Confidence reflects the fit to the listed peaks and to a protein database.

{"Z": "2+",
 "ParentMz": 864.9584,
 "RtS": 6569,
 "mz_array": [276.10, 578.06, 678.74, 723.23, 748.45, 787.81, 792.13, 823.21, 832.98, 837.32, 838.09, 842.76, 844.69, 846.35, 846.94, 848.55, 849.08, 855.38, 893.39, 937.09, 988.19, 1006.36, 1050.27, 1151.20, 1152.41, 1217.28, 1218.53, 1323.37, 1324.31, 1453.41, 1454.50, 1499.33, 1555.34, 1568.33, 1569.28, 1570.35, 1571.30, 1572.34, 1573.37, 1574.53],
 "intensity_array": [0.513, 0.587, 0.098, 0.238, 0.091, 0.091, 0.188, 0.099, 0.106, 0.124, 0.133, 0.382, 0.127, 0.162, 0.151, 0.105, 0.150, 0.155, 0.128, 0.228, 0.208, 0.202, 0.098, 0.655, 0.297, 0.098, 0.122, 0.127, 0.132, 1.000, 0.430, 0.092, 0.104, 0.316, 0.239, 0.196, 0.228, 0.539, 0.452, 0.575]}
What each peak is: 276.10 y2, 723.23 y6, 937.09 y8, 1050.27 y9, 1151.20 y10, 1323.37 y12, 578.06 b3, 792.13 b5, 893.39 b6, 1006.36 b7, 1453.41 b11, 988.19 b7-H2O, 1324.31 y12 13C, 1454.50 b11 13C
Sequence: [+304.2071]-TGDTITIFQGDTR [99%]
Molecular formula: C68[13C]7H122N18[15N]2O26; Monoisotopic mass: 1727.9015 Da; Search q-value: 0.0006; Precursor neutral mass: 1727.902 Da; Residues the ladder does not order: G2-D3, F8-D11, T12-R13

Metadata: The biological source of the sample is Bacillus phage SPO1. Sample details: material: phage-infected cell lysate; extract: soluble protein after heat treatment (PISA); multiplexed conditions: buffer control, 3′3′-cGAMP 200 µM, 3′3′-cGG 200 µM; heat gradient 48–58 °C. Peptides were produced with trypsin as the protease. Spectra were recorded on Orbitrap Eclipse using CID fragmentation. Low-resolution MS/MS; allow 0.5 m/z on fragment masses.